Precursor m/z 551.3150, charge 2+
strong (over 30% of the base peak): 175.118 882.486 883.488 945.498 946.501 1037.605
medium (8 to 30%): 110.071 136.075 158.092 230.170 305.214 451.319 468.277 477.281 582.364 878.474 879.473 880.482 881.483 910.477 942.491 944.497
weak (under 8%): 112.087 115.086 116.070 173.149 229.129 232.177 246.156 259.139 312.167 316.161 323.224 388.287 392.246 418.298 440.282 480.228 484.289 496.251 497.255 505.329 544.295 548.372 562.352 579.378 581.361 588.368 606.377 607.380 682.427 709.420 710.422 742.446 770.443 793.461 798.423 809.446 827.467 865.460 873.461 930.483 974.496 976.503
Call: (+304.21)-SLTYGTR, probability 0.85
Mods: a TMTpro tag on the N-terminus
Bonds covered: 4 of 6
Organism: Mus musculus
Neutral mass: 1100.615 Da
Ion assignments: {"112.087": "R-NH3 immonium", "136.075": "Y immonium", "158.092": "y1-NH3", "175.118": "y1", "259.139": "y2-NH3", "305.214": "whole tag", "316.161": "y3-NH3", "392.246": "b1", "496.251": "y4", "505.329": "b2", "588.368": "b3-H2O", "606.377": "b3"}

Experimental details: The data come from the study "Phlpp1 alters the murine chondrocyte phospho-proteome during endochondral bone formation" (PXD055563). The specimen is from Mus musculus. The peptides result from digestion with trypsin. Source instrument: Orbitrap Fusion Lumos.